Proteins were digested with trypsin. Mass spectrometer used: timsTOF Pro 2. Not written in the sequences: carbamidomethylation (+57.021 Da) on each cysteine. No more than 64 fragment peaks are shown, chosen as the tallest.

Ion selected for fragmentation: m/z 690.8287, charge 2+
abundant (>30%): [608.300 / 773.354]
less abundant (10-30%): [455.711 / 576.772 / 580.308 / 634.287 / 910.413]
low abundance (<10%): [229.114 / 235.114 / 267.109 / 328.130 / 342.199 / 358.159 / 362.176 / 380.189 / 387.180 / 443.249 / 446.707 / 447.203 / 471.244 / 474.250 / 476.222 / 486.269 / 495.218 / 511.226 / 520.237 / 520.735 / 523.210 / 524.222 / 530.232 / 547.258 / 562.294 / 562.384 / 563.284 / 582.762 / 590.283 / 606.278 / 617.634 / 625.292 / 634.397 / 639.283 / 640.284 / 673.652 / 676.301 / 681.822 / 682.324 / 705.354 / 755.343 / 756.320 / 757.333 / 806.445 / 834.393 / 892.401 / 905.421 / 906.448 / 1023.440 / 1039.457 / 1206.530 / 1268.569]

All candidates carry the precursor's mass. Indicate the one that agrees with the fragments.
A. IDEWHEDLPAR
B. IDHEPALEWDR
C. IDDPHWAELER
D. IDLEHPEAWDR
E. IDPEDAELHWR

D, sequence IDLEHPEAWDR. Count of matched b and y ions: 5 for A, 7 for B, 4 for C, 19 for D and 4 for E.

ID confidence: almost certain
Annotated peaks:
| m/z | ion |
|---|---|
| 229.114 | b(2) |
| 267.109 | int(EH) |
| 342.199 | b(3) |
| 358.159 | int(DLE) |
| 380.189 | int(LEH) |
| 387.180 | y(6)++ |
| 443.249 | a(4) |
| 446.707 | y(7)-H2O++ |
| 447.203 | y(7)-NH3++ |
| 455.711 | y(7)++ |
| 471.244 | b(4) |
| 476.222 | y(3) |
| 495.218 | int(DLEH) |
| 511.226 | y(8)-H2O++ |
| 520.237 | y(8)++ |
| 530.232 | y(4)-NH3 |
| 547.258 | y(4) |
| 576.772 | y(9)++ |
| 580.308 | a(5) |
| 590.283 | b(5)-H2O |
| 608.300 | b(5) |
| 634.287 | y(10)++ |
| 676.301 | y(5) |
| 681.822 | precursor-H2O++ |
| 682.324 | precursor-NH3++ |
| 705.354 | b(6) |
| 755.343 | y(6)-H2O |
| 756.320 | y(6)-NH3 |
| 773.354 | y(6) |
| 834.393 | b(7) |
| 892.401 | y(7)-H2O |
| 905.421 | b(8) |
| 910.413 | y(7) |
| 1039.457 | y(8) |
| 1206.530 | b(10) |